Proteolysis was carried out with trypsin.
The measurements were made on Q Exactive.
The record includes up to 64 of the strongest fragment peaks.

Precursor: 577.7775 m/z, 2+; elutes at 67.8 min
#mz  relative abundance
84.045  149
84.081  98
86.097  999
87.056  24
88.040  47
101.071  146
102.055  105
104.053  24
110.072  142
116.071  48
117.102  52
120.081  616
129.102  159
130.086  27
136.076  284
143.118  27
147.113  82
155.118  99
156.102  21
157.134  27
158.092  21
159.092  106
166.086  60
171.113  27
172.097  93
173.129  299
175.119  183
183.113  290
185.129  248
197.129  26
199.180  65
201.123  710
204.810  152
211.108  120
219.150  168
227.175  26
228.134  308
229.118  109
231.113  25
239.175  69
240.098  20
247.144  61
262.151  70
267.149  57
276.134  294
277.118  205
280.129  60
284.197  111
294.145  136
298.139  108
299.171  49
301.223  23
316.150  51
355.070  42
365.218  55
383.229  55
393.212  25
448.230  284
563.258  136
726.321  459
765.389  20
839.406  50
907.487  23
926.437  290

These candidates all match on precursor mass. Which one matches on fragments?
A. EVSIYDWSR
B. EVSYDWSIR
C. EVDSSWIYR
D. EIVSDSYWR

A fits best. Matched b and y ions per candidate: 9 for A, 5 for B, 3 for C and 2 for D.

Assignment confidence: 99%
Annotated peaks: 84.045 (imm. E-H2O), 86.097 (imm. L/I), 88.040 (imm. D), 102.055 (a1), 136.076 (imm. Y), 158.092 (y1-NH3), 159.092 (imm. W), 175.119 (y1), 201.123 (a2), 211.108 (b2-H2O), 229.118 (b2), 262.151 (y2), 298.139 (b3-H2O), 316.150 (b3), 448.230 (y3), 563.258 (y4), 726.321 (y5), 839.406 (y6), 926.437 (y7)